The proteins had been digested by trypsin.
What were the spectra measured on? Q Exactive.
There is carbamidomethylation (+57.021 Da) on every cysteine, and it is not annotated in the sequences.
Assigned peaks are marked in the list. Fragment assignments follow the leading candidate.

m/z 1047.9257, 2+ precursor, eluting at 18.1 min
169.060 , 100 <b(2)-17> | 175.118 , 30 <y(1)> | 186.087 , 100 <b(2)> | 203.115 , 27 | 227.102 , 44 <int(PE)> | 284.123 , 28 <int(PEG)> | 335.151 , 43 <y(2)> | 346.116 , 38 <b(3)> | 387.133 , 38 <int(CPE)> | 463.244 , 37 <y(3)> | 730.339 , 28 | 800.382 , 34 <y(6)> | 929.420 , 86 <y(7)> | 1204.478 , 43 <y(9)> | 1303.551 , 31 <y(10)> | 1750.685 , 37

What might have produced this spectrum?
GQCPEGYVCDEAHEKCR
Certainty: 0.99
Also possible: none

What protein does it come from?
SLPTX4 (A0A646QE39), residues 45 to 61 (other genes whose proteins hold it: 1).

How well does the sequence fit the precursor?
Computed m/z 1047.9249, giving +0.7 ppm error.